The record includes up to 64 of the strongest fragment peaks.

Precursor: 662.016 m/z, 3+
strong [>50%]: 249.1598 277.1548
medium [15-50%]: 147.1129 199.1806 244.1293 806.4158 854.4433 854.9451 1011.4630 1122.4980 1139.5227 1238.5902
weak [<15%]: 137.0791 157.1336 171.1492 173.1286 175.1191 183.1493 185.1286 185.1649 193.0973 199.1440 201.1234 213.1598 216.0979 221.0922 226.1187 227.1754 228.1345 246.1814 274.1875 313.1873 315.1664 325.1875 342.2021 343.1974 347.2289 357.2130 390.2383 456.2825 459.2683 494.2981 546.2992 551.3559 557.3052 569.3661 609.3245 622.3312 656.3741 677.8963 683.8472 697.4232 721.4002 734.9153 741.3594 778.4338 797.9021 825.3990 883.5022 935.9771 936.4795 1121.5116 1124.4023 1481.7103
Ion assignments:
  147.11 y1 +K
  246.18 y2 +V
  347.23 y3 +T
  494.30 y4 +F
  609.32 y5 +D
  825.40 y7 +SE
  1011.46 y9 +GE
  1139.52 y10 +Q
  1238.59 y11 +V
  683.85 y12++ +K
  1481.71 y13 +D
  741.36 y13++
  797.90 y14++ +I
  854.44 y15++ +L
  935.98 y16++ +Y
  277.15 b2 +IY
  390.24 b3 +L
  1121.51 y10-H2O
  1122.50 y10-NH3
  249.16 a2
  173.13 int. TV-CO
  199.18 int. LI-CO
  201.12 int. TV
  227.18 int. LI
  228.13 int. VQ
  244.13 int. DK
  342.20 int. LID
  343.20 int. DKV
  357.21 int. IDK
  456.28 int. IDKV
  854.95 y15++ isotope
  936.48 y16++ isotope
Matches:
1. IYLIDKVQGESEDFTVK, almost certain
Modifications: none; Chemical formula: C90H142N20O30; Theoretical neutral mass: 1983.0201 Da; Intensity explained: 65%; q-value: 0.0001; From protein: Type IV pilus assembly protein PilM (Cthe_0656, A3DD62); Observed mass: 1983.026 Da; Stretches of unproven order: G9-E10, S11-E12

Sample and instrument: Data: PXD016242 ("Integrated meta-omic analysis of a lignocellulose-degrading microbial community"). Sample conditions: organism: SEM1b microbial consortium (Ruminiclostridium thermocellum, Coprothermobacter proteolyticus, Methanothermobacter thermautotrophicus and others); material: cells from culture; medium: spruce cellulose medium; time: 23 h. Digestion of the proteins employed trypsin. Run on Q Exactive, fragmented with HCD.